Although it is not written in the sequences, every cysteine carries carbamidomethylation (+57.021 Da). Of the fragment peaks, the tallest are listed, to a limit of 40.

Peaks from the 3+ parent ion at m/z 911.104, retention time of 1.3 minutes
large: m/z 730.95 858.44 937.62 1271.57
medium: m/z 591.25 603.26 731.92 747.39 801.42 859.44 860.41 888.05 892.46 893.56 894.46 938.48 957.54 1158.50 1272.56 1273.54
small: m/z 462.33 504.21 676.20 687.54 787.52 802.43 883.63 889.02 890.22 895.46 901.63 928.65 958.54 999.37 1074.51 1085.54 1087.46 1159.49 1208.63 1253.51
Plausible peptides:
#1 GGLGLAEDTSDAAISCQQVGPIELSDK: strong, 90%
Molecular formula: C113H187N31O45S
Explained intensity: 69%
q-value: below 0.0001
Measured neutral mass: 2730.290 Da
Order not fixed by the main ion series: G1-A12, C16-Q17, P21-I22, L24-K27
Ions assigned:
* 462.33 = y4
* 591.25 = y5
* 687.54 = y12++
* 730.95 = y13++
* 787.52 = y14++
* 801.42 = y7
* 802.43 = y7 isotope
* 858.44 = y8
* 859.44 = y8 isotope
* 888.05 = b18++
* 928.65 = b19-H2O++
* 937.62 = b19++
* 957.54 = y9
* 958.54 = y9 isotope
* 1085.54 = y10
* 1087.46 = b12
* 1158.50 = b13
* 1159.49 = b13 isotope
* 1271.57 = b14
* 1272.56 = b14 isotope

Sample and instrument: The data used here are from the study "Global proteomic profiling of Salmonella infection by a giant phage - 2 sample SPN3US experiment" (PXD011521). Digestion: trypsin. The experiment used LTQ Orbitrap Velos as its mass spectrometer. Expect fragment mass errors of up to 0.5 m/z.